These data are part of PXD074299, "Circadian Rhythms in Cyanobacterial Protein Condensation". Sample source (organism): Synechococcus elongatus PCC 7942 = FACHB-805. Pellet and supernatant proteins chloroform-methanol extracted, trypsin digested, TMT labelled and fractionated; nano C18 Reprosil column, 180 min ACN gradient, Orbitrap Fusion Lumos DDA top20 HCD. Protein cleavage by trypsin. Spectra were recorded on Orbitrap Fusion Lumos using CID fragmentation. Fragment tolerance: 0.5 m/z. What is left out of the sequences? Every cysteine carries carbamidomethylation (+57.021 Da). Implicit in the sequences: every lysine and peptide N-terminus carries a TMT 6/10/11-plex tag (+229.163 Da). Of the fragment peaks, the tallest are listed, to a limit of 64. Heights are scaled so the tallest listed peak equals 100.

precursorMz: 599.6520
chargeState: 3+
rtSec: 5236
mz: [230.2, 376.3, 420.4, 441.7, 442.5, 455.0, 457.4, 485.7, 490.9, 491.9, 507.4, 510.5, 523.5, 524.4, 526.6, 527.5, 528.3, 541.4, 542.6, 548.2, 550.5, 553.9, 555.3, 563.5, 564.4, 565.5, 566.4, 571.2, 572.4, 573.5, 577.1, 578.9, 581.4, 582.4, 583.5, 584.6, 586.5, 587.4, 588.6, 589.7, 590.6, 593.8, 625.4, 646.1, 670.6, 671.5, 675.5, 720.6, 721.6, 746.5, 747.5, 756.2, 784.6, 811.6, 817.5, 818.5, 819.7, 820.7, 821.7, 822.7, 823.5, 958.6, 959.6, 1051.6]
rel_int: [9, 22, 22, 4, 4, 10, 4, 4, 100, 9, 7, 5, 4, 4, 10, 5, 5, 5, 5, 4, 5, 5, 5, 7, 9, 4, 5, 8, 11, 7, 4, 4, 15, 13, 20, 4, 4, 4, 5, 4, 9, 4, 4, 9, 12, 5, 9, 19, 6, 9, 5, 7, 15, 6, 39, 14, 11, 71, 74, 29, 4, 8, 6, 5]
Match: GGLFAAPDFYMK + a sodium ion in place of a proton (+21.982 Da) (site open)
Assignment confidence: toss-up
Peak labels: b8++ at 490.9; y4 at 817.5; y1 at 376.3; y4 M+1 at 818.5; y3 at 670.6; y6++ at 526.6; b5 at 675.5; b9++ at 564.4; b6 at 746.5; b10++ at 646.1; y11++ at 756.2; y2 at 507.4; y3 M+1 at 671.5; y6 at 1051.6; b6 M+1 at 747.5; b3 at 457.4